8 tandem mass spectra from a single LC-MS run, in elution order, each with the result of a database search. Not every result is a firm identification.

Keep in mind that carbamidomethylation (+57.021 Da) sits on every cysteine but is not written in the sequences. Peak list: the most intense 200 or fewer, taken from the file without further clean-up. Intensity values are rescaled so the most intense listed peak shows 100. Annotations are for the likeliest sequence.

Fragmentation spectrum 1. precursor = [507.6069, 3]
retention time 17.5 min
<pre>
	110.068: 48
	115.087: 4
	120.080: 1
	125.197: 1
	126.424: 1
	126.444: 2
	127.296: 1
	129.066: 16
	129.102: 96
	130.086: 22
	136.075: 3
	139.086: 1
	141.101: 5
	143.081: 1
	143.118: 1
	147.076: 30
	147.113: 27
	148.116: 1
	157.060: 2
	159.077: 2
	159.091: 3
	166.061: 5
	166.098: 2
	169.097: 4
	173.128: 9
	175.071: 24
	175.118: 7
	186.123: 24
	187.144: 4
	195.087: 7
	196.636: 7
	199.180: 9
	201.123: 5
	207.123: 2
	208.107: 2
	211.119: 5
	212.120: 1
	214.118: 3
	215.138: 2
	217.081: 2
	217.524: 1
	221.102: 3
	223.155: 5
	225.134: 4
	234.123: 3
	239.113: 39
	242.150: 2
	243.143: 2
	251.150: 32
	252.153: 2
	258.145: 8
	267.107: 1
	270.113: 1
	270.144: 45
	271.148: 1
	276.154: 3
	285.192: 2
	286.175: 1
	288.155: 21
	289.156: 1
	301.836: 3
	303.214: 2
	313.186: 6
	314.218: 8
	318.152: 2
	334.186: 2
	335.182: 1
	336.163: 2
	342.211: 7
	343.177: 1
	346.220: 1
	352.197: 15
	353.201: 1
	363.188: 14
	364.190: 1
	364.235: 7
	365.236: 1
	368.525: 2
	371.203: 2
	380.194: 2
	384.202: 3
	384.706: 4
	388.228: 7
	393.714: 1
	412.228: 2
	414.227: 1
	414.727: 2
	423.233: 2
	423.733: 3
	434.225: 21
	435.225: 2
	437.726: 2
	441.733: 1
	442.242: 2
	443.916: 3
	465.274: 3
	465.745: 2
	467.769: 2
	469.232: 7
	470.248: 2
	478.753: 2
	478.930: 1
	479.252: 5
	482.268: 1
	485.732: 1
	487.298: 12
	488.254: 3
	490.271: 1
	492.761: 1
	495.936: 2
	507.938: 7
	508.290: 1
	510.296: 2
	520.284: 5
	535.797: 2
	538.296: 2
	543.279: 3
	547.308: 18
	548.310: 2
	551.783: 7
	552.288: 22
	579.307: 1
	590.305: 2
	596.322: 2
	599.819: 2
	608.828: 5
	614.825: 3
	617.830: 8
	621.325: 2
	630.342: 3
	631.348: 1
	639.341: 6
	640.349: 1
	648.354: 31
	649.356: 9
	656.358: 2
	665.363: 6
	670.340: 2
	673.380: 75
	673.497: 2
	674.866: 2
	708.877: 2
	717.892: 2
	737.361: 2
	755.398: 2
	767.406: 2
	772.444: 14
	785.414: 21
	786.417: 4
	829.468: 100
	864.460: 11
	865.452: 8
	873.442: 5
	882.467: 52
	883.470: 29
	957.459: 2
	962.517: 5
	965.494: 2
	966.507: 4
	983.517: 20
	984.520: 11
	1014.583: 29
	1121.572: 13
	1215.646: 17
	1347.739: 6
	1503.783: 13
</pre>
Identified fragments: 147.113 y1 +K | 276.154 y2 +E | 363.188 y3 +S | 434.225 y4 +A | 547.308 y5 +L | 648.354 y6 +T | 785.414 y7 +H | 882.467 y8 +P | 441.733 y8(2+) | 983.517 y9 +T | 175.071 b2 +SS | 288.155 b3 +L | 538.296 b5 +LH | 639.341 b6 +T | 129.102 y1-H2O | 130.086 y1-NH3 | 258.145 y2-H2O | 630.342 y6-H2O | 767.406 y7-H2O | 384.202 y7-H2O(2+) | 864.460 y8-H2O | 965.494 y9-H2O | 551.783 y10-H2O(2+) | 1215.646 y11-H2O | 665.363 y12-NH3(2+) | 708.877 y13-NH3(2+) | 157.060 b2-H2O | 270.144 b3-H2O | 520.284 b5-H2O | 478.753 b9-H2O(2+) | 147.076 a2 | 159.077 AS internal | 173.128 SL-CO internal | 187.144 TL-CO internal | 201.123 SL internal | 211.119 HT-CO internal | 215.138 TL internal | 217.081 SE internal | 221.102 HT-H2O internal | 223.155 LH-CO internal | 239.113 HT internal | 251.150 LH internal | 286.175 TLA internal | 334.186 LHT-H2O internal | 336.163 HTP internal | 352.197 LHT internal | 364.235 LLH internal | 423.233 HTLA internal | 148.116 y1 isotope | 212.120 HT-CO internal isotope | 252.153 LH internal isotope | 271.148 b3-H2O isotope | 289.156 b3 isotope | 353.201 LHT internal isotope | 364.190 y3 isotope | 365.236 LLH internal isotope | 435.225 y4 isotope | 548.310 y5 isotope | 631.348 y6-H2O isotope | 640.349 b6 isotope | 649.356 y6 isotope | 786.417 y7 isotope | 883.470 y8 isotope | 984.520 y9 isotope
Call: SSLLHTPHTLASEK
Chance of being right: 99%
Runners-up: none found
Calculated mass: 1519.7995 Da; Mass error: -0.4 ppm; Protein match: 5-methyltetrahydropteroyltriglutamate--homocysteine S-methyltransferase (SMACR_05345, A0A8S8ZWH3); Taxon: Sordaria macrospora

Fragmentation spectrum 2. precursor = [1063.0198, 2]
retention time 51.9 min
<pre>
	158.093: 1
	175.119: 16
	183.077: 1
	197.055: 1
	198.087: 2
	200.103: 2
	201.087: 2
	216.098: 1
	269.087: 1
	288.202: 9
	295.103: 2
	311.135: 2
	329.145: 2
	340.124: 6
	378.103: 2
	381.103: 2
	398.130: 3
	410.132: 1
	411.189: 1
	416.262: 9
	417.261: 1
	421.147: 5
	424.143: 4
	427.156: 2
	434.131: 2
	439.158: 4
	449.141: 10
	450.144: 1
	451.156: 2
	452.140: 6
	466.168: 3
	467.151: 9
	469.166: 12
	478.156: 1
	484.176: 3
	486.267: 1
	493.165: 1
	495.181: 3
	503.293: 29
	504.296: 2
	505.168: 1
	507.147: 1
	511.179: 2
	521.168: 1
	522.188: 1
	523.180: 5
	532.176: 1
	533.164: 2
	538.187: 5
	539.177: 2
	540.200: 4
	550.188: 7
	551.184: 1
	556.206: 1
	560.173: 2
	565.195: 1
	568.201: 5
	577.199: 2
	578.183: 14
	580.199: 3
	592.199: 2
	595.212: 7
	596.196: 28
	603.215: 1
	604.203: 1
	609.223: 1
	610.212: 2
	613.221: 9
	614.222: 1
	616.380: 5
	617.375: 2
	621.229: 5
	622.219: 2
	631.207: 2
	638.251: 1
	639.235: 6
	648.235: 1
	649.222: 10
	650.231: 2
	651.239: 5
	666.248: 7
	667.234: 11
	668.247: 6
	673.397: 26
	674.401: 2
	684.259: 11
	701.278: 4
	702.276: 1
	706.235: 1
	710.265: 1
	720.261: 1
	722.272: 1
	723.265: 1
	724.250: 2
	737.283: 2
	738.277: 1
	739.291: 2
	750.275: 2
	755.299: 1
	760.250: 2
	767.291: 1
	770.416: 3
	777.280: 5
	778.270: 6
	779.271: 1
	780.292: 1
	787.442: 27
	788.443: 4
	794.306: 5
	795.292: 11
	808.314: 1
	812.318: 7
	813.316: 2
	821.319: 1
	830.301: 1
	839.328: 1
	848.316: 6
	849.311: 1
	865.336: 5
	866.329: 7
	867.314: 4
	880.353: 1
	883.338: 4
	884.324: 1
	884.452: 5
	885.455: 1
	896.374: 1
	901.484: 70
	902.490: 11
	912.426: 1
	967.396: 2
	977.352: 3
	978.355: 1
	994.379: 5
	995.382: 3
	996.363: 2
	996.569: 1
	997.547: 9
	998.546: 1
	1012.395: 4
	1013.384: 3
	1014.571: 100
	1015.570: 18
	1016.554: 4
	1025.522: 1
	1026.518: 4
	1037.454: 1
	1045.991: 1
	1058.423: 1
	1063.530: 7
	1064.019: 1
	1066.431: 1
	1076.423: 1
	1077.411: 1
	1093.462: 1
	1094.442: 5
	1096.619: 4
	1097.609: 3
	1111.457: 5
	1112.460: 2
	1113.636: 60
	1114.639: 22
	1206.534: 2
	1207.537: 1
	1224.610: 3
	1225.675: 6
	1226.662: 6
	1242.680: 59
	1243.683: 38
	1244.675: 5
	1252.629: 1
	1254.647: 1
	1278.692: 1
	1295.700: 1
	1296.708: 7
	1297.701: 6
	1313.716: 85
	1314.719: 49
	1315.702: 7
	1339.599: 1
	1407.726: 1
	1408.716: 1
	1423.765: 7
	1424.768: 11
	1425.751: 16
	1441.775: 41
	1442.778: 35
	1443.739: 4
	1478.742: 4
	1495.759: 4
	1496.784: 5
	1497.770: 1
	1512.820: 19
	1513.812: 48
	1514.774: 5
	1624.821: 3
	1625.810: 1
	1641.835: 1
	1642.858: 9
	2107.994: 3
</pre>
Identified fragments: 175.119 y1 +R | 288.202 y2 +I | 416.262 y3 +Q | 503.293 y4 +S | 616.380 y5 +L | 673.397 y6 +G | 787.442 y7 +N | 901.484 y8 +N | 1014.571 y9 +L | 1113.636 y10 +V | 1242.680 y11 +E | 1313.716 y12 +A | 1441.775 y13 +Q | 1512.820 y14 +A | 216.098 b3 +GSA | 484.176 b6 +D[Dehydrated]GN | 613.221 b7 +E | 684.259 b8 +A | 812.318 b9 +Q | 1012.395 b11 +AE | 1111.457 b12 +V | 158.093 y1-NH3 | 486.267 y4-NH3 | 770.416 y7-NH3 | 884.452 y8-NH3 | 997.547 y9-NH3 | 1096.619 y10-NH3 | 1295.700 y12-H2O | 1423.765 y13-H2O | 1624.821 y15-NH3 | 198.087 b3-H2O | 295.103 b4-H2O | 466.168 b6-H2O | 467.151 b6-NH3 | 595.212 b7-H2O | 596.196 b7-NH3 | 666.248 b8-H2O | 667.234 b8-NH3 | 794.306 b9-H2O | 795.292 b9-NH3 | 865.336 b10-H2O | 866.329 b10-NH3 | 994.379 b11-H2O | 1093.462 b12-H2O | 1094.442 b12-NH3 | 1206.534 b13-H2O | 183.077 EA-H2O internal | 200.103 AQ internal | 201.087 EA internal | 269.087 D[Dehydrated]GN internal | 311.135 EAQ-H2O internal | 329.145 EAQ internal | 340.124 AD[Dehydrated]GN internal | 398.130 D[Dehydrated]GNE internal | 417.261 y3 isotope | 504.296 y4 isotope | 614.222 b7 isotope | 674.401 y6 isotope | 788.443 y7 isotope | 813.316 b9 isotope | 885.455 y8-NH3 isotope | 902.490 y8 isotope | 995.382 b11-H2O isotope | 998.546 y9-NH3 isotope | 1015.570 y9 isotope | 1112.460 b12 isotope | 1114.639 y10 isotope | 1207.537 b13-H2O isotope | 1243.683 y11 isotope | 1314.719 y12 isotope | 1424.768 y13-H2O isotope | 1442.778 y13 isotope | 1625.810 y15-NH3 isotope
Call: GSAD[Dehydrated]GNEAQAEVLNNGLSQIR
Chance of being right: 75%
Runners-up: GS[Dehydrated]ADGNEAQAEVLNNGLSQIR 15%
The peaks do not settle the modification site.
Protein match: Pyrroloquinoline quinone-dependent pyranose dehydrogenase beta-propeller domain-containing protein (SMACR_09305, A0A8S8ZWW0); Taxon: Sordaria macrospora

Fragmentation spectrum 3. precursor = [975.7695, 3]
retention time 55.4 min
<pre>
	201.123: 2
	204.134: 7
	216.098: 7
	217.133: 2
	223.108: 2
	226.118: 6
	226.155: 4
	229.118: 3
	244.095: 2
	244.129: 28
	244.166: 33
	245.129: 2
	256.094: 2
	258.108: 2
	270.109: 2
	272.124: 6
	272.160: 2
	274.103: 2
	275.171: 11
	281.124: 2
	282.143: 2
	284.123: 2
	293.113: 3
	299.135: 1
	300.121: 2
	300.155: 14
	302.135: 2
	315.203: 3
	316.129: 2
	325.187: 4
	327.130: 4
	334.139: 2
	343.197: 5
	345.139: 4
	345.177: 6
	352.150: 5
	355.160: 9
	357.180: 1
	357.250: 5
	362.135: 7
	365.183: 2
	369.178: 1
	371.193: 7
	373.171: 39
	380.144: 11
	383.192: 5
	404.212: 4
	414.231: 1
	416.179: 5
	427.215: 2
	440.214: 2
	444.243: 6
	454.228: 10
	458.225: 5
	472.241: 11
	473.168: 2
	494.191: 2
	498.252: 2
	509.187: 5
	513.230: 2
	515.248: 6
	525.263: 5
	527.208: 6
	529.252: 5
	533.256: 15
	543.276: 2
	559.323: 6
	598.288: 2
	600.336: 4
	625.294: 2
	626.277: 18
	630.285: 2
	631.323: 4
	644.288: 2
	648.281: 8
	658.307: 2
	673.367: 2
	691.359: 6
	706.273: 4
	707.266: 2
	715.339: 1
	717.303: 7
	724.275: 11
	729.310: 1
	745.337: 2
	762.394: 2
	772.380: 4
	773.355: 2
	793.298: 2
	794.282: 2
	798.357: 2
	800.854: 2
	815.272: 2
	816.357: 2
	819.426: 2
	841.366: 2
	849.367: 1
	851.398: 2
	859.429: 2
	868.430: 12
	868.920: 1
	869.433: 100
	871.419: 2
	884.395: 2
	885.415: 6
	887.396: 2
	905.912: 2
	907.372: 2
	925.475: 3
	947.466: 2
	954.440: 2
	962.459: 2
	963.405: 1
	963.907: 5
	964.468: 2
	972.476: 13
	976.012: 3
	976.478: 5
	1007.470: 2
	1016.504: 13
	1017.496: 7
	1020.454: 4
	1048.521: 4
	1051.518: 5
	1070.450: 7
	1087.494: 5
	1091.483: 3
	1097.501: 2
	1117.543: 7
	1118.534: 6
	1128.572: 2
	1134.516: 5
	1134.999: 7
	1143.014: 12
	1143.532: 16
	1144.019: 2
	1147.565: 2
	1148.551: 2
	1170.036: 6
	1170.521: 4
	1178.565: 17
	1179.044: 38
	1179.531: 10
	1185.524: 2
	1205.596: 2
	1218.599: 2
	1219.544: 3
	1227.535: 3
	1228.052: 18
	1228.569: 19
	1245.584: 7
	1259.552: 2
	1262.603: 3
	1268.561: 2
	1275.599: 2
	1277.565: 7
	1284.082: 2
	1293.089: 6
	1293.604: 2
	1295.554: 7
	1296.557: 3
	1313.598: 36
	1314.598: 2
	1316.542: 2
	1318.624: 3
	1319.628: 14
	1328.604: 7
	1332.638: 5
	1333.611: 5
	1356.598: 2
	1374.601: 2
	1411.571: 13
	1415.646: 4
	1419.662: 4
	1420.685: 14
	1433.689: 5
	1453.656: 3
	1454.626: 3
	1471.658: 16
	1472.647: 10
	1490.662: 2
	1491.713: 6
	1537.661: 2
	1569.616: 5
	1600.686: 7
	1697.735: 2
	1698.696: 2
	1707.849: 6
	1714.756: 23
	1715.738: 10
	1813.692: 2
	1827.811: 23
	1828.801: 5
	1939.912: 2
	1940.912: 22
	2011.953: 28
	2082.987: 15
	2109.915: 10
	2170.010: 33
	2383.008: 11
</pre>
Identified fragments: 204.134 y2 +GK | 275.171 y3 +A | 404.212 y4 +E | 533.256 y5 +E | 648.281 y6 +D | 1070.450 y9 +RVS[Phospho] | 1411.571 y12 +PED | 1698.696 y15 +EGT | 963.405 y17(2+) +LN | 2109.915 y19 +AL | 2383.008 y22 +DSA | 1227.535 y23(2+) +A | 244.129 b3 +TAA | 373.171 b4 +E | 472.241 b5 +V | 543.276 b6 +A | 658.307 b7 +D | 745.337 b8 +S | 2011.953 b20 | 515.248 y5-H2O | 316.129 y6-NH3(2+) | 717.303 y7-H3PO4 | 972.476 y9-H3PO4 | 1087.494 y10-H3PO4 | 1313.598 y12-H3PO4 | 1471.658 y14-H3PO4 | 800.854 y15-H3PO4(2+) | 1714.756 y16-H3PO4 | 1940.912 y18-H3PO4 | 2082.987 y20-H3PO4 | 2170.010 y21-H3PO4 | 1268.561 y24-NH3(2+) | 226.118 b3-H2O | 355.160 b4-H2O | 454.228 b5-H2O | 525.263 b6-H2O | 798.357 b9-H2O | 345.177 a4 | 444.243 a5 | 201.123 EV-CO internal | 216.098 NE-CO internal | 229.118 EV internal | 244.095 NE internal | 256.094 ADS-H2O internal | 258.108 EAG internal | 272.124 AAE internal | 274.103 ADS internal | 282.143 AEV-H2O internal | 300.155 AEV internal | 343.197 SAAL internal | 345.139 ADSA internal | 371.193 AAEV internal | 1314.598 y12-H3PO4 isotope
Call: TAAEVADSAALLNEGTPEDRVS[Phospho]DEEAGK
Chance of being right: 98%
Runners-up: none found
Calculated mass: 2924.2924 Da; Mass error: -2.0 ppm; Protein match: AMP-activated protein kinase glycogen-binding domain-containing protein (SMACR_07073, A0A8S8ZLW7); Taxon: Sordaria macrospora

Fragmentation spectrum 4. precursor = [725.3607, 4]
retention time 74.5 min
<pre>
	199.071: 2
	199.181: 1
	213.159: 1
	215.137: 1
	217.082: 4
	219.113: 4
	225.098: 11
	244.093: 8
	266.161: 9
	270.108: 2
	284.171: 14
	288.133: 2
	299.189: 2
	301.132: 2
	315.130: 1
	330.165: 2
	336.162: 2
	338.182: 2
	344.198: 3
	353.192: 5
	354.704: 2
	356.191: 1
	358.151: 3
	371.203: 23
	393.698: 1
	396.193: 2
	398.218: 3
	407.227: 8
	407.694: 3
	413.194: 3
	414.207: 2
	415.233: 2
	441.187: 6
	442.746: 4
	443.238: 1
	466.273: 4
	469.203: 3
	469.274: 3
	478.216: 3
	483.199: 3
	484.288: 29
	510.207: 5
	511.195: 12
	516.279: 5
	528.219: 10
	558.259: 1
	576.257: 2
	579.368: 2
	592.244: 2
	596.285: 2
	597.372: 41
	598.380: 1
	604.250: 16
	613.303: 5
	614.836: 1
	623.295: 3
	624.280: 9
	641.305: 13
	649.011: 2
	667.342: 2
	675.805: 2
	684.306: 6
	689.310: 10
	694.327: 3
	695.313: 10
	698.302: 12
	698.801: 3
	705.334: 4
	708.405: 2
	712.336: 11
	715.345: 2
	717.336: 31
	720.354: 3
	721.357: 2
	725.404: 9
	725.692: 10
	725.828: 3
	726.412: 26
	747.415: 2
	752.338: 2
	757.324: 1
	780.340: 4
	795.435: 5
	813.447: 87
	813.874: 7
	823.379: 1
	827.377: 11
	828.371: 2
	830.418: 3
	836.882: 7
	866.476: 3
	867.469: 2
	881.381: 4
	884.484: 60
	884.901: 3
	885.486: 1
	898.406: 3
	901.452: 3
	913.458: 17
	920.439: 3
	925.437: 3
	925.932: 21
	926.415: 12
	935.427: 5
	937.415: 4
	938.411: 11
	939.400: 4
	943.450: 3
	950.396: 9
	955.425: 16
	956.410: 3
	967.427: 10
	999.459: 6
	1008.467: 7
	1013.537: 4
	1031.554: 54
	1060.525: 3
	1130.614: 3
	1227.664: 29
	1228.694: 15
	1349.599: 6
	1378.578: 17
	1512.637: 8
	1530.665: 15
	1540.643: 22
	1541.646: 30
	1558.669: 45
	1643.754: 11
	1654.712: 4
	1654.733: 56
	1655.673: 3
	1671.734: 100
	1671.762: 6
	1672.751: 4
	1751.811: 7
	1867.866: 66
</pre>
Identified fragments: 284.171 y2 +HK | 371.203 y3 +S | 484.288 y4 +L | 597.372 y5 +I | 299.189 y5(2+) | 813.447 y7 +SE | 407.227 y7(2+) | 884.484 y8 +A | 442.746 y8(2+) | 1031.554 y9 +F | 516.279 y9(2+) | 1130.614 y10 +V | 1227.664 y11 +P | 244.093 b2 +QD | 528.219 b4 +FH | 641.305 b5 +I | 712.336 b6 +A | 898.406 b8 +GE | 967.427 b9 +S[Dehydrated] | 698.302 b13(2+) | 1558.669 b14 +Y | 1671.762 b15 +I | 884.901 b16(2+) +P | 1867.866 b17 +V | 623.295 b17(3+) | 266.161 y2-H2O | 353.192 y3-H2O | 466.273 y4-H2O | 708.405 y6-H2O | 354.704 y6-H2O(2+) | 795.435 y7-H2O | 398.218 y7-H2O(2+) | 866.476 y8-H2O | 1013.537 y9-H2O | 510.207 b4-H2O | 511.195 b4-NH3 | 624.280 b5-NH3 | 694.327 b6-H2O | 695.313 b6-NH3 | 752.338 b7-NH3 | 881.381 b8-NH3 | 950.396 b9-NH3 | 1378.578 b13-NH3 | 1541.646 b14-NH3 | 1654.733 b15-NH3 | 827.377 b15-H2O(2+) | 925.437 b17-H2O(2+) | 925.932 b17-NH3(2+) | 999.459 b18-NH3(2+) | 1530.665 a14 | 1643.754 a15 | 199.071 ES[Dehydrated] internal | 217.082 SE internal | 219.113 FA internal | 225.098 SH internal | 301.132 HY internal | 330.165 SEI internal | 338.182 LSH internal | 344.198 PVF internal | 358.151 GHY internal | 415.233 PVFA internal | 598.380 y5 isotope | 698.801 b13(2+) isotope | 885.486 y8 isotope | 1672.751 b15 isotope
Call: QDFHIAGES[Dehydrated]YAGHYIPVFASEILSHK
Chance of being right: 90%
Runners-up: none found
Calculated mass: 2897.4137 Da; Mass error: +0.0 ppm; Protein match: Carboxypeptidase (SMACR_01911, A0A8S8ZX07); Taxon: Sordaria macrospora

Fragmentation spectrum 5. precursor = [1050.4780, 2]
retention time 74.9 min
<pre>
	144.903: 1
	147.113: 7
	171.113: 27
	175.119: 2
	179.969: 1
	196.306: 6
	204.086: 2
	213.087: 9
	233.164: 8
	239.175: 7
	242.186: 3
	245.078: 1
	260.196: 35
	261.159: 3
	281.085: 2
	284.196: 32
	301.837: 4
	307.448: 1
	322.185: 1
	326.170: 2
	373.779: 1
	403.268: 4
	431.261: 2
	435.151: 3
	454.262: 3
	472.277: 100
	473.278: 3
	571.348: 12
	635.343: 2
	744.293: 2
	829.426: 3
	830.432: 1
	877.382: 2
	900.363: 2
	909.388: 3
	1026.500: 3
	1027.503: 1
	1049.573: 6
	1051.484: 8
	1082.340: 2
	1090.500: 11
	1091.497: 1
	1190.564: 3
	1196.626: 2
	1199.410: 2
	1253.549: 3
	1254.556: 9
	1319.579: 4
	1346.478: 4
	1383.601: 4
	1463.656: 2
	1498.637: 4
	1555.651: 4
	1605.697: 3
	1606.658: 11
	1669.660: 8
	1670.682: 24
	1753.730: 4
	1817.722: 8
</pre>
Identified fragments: 147.113 y1 +K | 260.196 y2 +L | 472.277 y4 +PD | 571.348 y5 +V | 829.426 y7 +EE | 1254.556 y10 +YN[Deamidated]M[Oxidation] | 1383.601 y11 +E | 1498.637 y12 +D | 1555.651 y13 +G | 171.113 b2 +VA | 284.196 b3 +L | 431.261 b4 +F | 242.186 y2-H2O | 454.262 y4-H2O | 1190.564 y10-CH4SO | 1605.697 y14-CH4SO | 900.363 y15-NH3(2+) | 403.268 a4 | 213.087 PD internal | 233.164 LF-CO internal | 245.078 DE internal | 261.159 LF internal | 326.170 EVP internal | 473.278 y4 isotope | 830.432 y7 isotope
Call: VALFNGDEYN[Deamidated]M[Oxidation]EEVPDLK
Chance of being right: 75%
Runners-up: none found

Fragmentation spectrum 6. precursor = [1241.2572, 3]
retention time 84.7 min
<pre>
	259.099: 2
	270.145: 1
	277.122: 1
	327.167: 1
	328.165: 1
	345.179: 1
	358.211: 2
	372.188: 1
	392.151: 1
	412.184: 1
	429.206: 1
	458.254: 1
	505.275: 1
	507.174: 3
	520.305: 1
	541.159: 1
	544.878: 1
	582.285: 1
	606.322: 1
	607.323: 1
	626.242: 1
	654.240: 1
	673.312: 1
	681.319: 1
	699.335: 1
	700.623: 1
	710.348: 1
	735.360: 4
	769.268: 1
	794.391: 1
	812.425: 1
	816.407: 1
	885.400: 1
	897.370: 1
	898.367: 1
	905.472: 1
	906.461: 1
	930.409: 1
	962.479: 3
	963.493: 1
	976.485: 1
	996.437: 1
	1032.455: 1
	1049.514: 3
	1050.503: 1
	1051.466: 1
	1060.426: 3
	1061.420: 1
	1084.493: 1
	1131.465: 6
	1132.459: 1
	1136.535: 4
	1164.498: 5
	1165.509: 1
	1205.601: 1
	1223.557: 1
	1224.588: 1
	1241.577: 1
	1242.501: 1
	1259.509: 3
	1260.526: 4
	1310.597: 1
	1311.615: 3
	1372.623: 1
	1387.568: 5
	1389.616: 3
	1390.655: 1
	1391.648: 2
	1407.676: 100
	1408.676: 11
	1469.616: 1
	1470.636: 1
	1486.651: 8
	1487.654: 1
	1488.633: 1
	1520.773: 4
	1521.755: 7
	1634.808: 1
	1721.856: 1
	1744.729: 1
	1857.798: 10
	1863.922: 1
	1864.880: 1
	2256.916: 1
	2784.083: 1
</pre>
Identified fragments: 358.211 y3 +NPK | 505.275 y4 +F | 606.322 y5 +T | 735.360 y6 +E | 905.472 y8 +GI | 962.479 y9 +G | 1049.514 y10 +S | 1136.535 y11 +S | 1310.597 y13 +SS | 1407.676 y14 +P | 1520.773 y15 +I | 277.122 b2 +M[Dioxidation]L | 392.151 b3 +D | 507.174 b4 +D | 654.240 b5 +F | 769.268 b6 +D | 897.370 b7 +K | 1060.426 b8 +Y | 1131.465 b9 +A | 1259.509 b10 +Q | 1387.568 b11 +Q | 1486.651 b12 +V | 1744.729 b15 +SGN | 1857.798 b16 +I | 1390.655 y14-NH3 | 1469.616 b12-NH3 | 372.188 QVSG internal | 607.323 y5 isotope | 898.367 b7 isotope | 1061.420 b8 isotope | 1132.459 b9 isotope | 1391.648 y14-NH3 isotope | 1408.676 y14 isotope | 1487.654 b12 isotope
Call: M[Dioxidation]LDDFDKYAQQVSGNIGSSLIPSSSSGGIETFNPK
Chance of being right: 85%
Runners-up: none found
Calculated mass: 3720.7465 Da; Mass error: +0.9 ppm; Protein match: SHSP domain-containing protein (SMACR_09240, A0A8S8ZPG0); Taxon: Sordaria macrospora

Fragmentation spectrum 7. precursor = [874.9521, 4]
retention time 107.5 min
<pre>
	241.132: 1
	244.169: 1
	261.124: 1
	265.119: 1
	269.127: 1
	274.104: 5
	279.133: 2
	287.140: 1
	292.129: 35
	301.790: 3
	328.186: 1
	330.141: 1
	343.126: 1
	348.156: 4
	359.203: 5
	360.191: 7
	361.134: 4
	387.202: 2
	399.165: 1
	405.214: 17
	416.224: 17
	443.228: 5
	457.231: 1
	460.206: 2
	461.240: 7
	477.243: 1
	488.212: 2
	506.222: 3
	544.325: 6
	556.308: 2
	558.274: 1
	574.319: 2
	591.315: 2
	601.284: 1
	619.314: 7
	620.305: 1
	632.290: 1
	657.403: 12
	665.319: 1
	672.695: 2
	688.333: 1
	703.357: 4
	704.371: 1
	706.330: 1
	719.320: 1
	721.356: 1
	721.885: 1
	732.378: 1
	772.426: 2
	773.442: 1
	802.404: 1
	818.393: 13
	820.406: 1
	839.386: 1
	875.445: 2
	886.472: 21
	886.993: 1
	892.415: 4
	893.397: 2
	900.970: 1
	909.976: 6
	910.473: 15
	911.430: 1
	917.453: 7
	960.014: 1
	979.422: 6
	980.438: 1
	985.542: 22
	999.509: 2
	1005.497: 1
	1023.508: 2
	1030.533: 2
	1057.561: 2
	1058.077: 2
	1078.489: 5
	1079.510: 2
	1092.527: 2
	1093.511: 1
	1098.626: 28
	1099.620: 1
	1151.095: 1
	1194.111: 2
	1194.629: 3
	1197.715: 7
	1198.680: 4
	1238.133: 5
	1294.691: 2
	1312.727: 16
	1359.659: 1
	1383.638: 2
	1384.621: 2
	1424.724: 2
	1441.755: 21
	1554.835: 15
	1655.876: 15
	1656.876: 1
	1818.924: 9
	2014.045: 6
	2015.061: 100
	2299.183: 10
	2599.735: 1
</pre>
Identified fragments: 359.203 y3 +PSR | 416.224 y4 +G | 544.325 y5 +K | 657.403 y6 +I | 772.426 y7 +D | 886.472 y8 +N | 985.542 y9 +V | 1098.626 y10 +L | 1197.715 y11 +V | 1312.727 y12 +D | 1441.755 y13 +E | 1554.835 y14 +L | 1655.876 y15 +T | 1818.924 y16 +Y | 909.976 y16(2+) | 2015.061 y18 +PV | 1057.561 y19(2+) +V | 1194.111 y22(2+) +SGE | 292.129 b2 +TW[Trp->Kynurenin] | 405.214 b3 +L | 665.319 b5 +PY | 839.386 b7 +SS | 1023.508 b9 +AL | 1383.638 b13 | 1294.691 y12-H2O | 1424.724 y13-NH3 | 900.970 y16-H2O(2+) | 999.509 y18-NH3(2+) | 387.202 b3-H2O | 892.415 b8-H2O | 1005.497 b9-H2O | 1092.527 b10-H2O | 261.124 PY internal | 265.119 YT internal | 274.104 SGE internal | 328.186 DVL internal | 330.141 PYS-H2O internal | 348.156 PYS internal | 360.191 PVY internal | 361.134 SSGE internal | 457.231 LEDV internal | 461.240 LPYS internal | 506.222 PYSSA internal | 574.319 PVYTL internal | 1099.620 y10 isotope | 1656.876 y15 isotope
Call: TW[Trp->Kynurenin]LPYSSALSSGEVPVYTLEDVLVNDIKGPSR
Chance of being right: 90%
Runners-up: none found
Calculated mass: 3495.7773 Da; Mass error: +0.6 ppm; Protein match: 5-hydroxyisourate hydrolase (SMACR_04493, A0A8S9A055); Taxon: Sordaria macrospora

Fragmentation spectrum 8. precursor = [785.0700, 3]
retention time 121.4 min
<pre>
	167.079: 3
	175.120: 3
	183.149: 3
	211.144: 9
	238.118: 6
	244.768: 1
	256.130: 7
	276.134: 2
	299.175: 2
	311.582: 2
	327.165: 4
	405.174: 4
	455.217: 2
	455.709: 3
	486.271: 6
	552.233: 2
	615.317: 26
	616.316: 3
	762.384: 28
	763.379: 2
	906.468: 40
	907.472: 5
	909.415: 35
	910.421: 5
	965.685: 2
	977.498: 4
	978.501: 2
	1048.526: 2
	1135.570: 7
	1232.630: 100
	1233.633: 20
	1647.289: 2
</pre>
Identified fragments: 175.120 y1 +R | 906.468 y8 | 977.498 y9 +A | 1048.526 y10 +A | 1135.570 y11 +S | 1232.630 y12 +P | 211.144 b2 +[Delta:H(2)C(2)]-LA | 486.271 b4 +FQ | 615.317 b5 +E | 762.384 b6 +F | 909.415 b7 +M[Oxidation] | 183.149 a2 | 238.118 PSA-H2O internal | 256.130 PSA internal | 276.134 FQ internal | 327.165 PSAA internal | 405.174 FQE internal | 616.316 b5 isotope | 907.472 y8 isotope | 910.421 b7 isotope | 978.501 y9 isotope | 1233.633 y12 isotope
Call: [Delta:H(2)C(2)]-LAFQEFM[Oxidation]IVPSAAPSFSEALR
Chance of being right: 90%
Runners-up: none found
Calculated mass: 2352.1824 Da; Mass error: +2.4 ppm; Protein match: Enolase (SMACR_00379, A0A8S8ZQ61); Taxon: Sordaria macrospora

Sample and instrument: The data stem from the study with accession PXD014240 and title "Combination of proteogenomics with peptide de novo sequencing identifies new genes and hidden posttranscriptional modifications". Sample origin: Sordaria macrospora. Sample details: strain: R19027 (wild type); genotype: wild type; genome: PRJNA391581; material: mycelium; time: 7 days; medium: BMM liquid medium; method: trypsin digestion, pH 8. The proteins underwent trypsin digestion.